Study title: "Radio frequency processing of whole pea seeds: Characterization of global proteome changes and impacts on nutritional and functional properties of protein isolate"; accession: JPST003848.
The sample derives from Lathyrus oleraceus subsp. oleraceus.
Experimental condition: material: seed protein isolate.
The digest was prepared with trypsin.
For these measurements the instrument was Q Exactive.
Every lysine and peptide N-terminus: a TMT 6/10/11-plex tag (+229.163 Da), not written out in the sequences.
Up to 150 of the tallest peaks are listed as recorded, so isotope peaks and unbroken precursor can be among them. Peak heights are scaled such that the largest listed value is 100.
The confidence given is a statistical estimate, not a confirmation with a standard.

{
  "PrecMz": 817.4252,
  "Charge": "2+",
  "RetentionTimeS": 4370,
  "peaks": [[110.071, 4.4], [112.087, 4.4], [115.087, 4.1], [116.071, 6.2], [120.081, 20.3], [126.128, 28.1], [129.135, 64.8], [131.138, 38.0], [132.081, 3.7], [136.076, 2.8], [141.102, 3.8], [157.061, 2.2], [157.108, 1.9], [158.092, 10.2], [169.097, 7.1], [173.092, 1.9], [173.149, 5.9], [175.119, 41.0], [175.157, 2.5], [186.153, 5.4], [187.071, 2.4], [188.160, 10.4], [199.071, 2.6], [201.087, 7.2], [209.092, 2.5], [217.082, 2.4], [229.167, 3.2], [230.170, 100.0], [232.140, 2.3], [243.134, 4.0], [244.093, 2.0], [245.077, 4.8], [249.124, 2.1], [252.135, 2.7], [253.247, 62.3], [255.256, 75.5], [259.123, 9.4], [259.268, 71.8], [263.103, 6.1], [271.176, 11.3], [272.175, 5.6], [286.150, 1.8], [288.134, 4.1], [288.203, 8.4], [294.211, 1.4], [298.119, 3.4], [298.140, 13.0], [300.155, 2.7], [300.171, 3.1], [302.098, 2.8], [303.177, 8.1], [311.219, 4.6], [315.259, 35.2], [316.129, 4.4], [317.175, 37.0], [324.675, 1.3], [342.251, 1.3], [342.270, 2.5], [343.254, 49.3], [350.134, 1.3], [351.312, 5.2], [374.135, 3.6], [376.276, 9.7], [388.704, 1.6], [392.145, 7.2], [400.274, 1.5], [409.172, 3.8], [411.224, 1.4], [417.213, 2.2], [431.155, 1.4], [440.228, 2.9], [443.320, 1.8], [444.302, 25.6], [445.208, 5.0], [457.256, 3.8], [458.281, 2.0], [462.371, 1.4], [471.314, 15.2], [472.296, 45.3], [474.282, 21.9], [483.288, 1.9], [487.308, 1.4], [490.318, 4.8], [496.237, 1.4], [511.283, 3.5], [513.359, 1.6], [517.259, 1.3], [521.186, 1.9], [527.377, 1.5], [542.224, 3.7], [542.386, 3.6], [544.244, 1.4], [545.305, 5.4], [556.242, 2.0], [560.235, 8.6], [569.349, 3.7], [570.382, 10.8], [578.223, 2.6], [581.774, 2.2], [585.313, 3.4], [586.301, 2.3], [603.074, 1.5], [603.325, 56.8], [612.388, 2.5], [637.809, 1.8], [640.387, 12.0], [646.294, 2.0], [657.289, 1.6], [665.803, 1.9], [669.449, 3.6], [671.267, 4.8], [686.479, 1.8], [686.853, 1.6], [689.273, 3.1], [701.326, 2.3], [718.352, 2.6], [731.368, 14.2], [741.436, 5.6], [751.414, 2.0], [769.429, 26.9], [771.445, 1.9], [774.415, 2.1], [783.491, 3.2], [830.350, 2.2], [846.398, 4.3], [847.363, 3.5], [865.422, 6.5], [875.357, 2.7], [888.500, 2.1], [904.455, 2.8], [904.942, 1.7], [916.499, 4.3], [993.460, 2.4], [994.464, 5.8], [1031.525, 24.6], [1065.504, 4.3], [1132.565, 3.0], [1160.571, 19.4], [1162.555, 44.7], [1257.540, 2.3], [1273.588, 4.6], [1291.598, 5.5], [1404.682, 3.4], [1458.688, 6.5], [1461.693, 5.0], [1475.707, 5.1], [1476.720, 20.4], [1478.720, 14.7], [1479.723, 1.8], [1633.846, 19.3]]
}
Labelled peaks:
y1 +R: 175.119
y2 +I: 288.203
y3 +W: 474.282
y4 +E: 603.325
y5 +D: 718.352
y6 +F: 865.422
y7 +E: 994.464
y8 +A: 1065.504
y9 +P: 1162.555
y9 2+: 581.774
y10 +E: 1291.598
b1 +L: 343.254
b2 +E: 472.296
b3 +P: 569.349
b4 +A: 640.387
b5 +E: 769.429
b6 +F: 916.499
b7 +D: 1031.525
b8 +E: 1160.571
y1-H2O: 157.108
y1-NH3: 158.092
y2-NH3: 271.176
y3-NH3: 457.256
y4-H2O: 585.313
y4-NH3: 586.301
y5-NH3: 701.326
y10-H2O: 1273.588
b5-H2O: 751.414
a1: 315.259
a2: 444.302
a4: 612.388
a5: 741.436
a6: 888.500
a8: 1132.565
p: 1633.846
PA-CO internal: 141.102
PA internal: 169.097
AE-CO internal: 173.092
AE internal: 201.087
DE-CO internal: 217.082
DE internal: 245.077
FD internal: 263.103
WI-CO internal: 272.175
EW-CO internal: 288.134
EW-H2O internal: 298.119
EPA internal: 298.140
WI internal: 300.171
EW internal: 316.129
EFD-H2O internal: 374.135
EFD internal: 392.145
DEW internal: 431.155
PAEF internal: 445.208
EFDE internal: 521.186
DEWI internal: 544.244
PAEFD internal: 560.235
FDEW internal: 578.223
PAEFDE internal: 689.273
imm. R-NH3: 112.087
imm. F: 120.081
cleaved tag: 230.170
reporter: 126.128
reporter: 129.135
reporter: 131.138
Rank 1: LEPAEFDEWIR [very strong, 99%]
Modified residues: only the fixed ones; Chemical formula: C73[13C]4H113N16[15N]O22; Calculated monoisotopic mass: 1632.8351 Da; Share of listed intensity explained: 61%; Bond coverage: 10 of 10